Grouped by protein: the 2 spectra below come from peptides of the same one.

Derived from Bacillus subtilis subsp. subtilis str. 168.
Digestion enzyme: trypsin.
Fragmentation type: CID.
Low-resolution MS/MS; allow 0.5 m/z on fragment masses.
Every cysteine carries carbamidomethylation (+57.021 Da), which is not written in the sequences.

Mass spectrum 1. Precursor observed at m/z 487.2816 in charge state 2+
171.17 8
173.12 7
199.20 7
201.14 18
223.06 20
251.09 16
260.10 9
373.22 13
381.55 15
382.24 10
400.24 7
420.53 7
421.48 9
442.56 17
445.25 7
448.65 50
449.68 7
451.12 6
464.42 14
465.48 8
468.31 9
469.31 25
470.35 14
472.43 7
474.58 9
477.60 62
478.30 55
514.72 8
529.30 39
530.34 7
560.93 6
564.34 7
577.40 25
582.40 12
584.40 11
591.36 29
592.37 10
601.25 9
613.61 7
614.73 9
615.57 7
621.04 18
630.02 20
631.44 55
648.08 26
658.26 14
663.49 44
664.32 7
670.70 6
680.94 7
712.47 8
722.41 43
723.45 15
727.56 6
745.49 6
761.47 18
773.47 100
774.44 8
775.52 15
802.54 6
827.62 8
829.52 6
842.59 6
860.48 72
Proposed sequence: ISDEGVLLK - confident
Annotated peaks: 173.12 a2; 201.14 b2; 260.10 y2; 373.22 y3; 445.25 b4; 472.43 y4; 478.30 prec-H2O++; 529.30 y5; 530.34 y5 iso1; 601.25 b6; 773.47 y7; 774.44 y7 iso1; 842.59 y8-H2O; 860.48 y8

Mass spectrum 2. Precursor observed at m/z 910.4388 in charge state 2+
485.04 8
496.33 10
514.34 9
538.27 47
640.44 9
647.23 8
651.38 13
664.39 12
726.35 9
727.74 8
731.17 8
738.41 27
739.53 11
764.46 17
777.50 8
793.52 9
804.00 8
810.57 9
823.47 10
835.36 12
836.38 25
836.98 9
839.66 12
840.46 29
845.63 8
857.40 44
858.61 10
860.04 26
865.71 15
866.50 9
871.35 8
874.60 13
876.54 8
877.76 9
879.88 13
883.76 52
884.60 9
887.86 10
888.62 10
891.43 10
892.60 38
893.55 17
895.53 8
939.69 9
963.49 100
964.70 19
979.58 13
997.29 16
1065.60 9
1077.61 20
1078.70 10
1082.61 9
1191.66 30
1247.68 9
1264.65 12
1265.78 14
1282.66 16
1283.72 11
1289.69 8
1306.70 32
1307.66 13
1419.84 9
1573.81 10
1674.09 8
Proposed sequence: VTEALDNNPQSIEDFK - confident
Annotated peaks: 496.33 b5-H2O; 514.34 b5; 538.27 y4; 651.38 y5; 726.35 b7-NH3; 738.41 y6; 739.53 y6 iso1; 810.57 y14++; 840.46 b8-NH3; 857.40 b8; 866.50 y7; 963.49 y8; 1065.60 b10-NH3; 1077.61 y9; 1078.70 y9 iso1; 1082.61 b10; 1191.66 y10; 1264.65 b12-H2O; 1282.66 b12; 1283.72 b12 iso1; 1289.69 y11-NH3; 1306.70 y11; 1307.66 y11 iso1; 1419.84 y12

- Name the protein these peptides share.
  Aspartyl/glutamyl-tRNA(Asn/Gln) amidotransferase subunit B (gatB, O30509).

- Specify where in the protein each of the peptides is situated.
  ISDEGVLLK (413-421), VTEALDNNPQSIEDFK (423-438).

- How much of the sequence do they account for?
  25 of 476 residues; coverage 5%.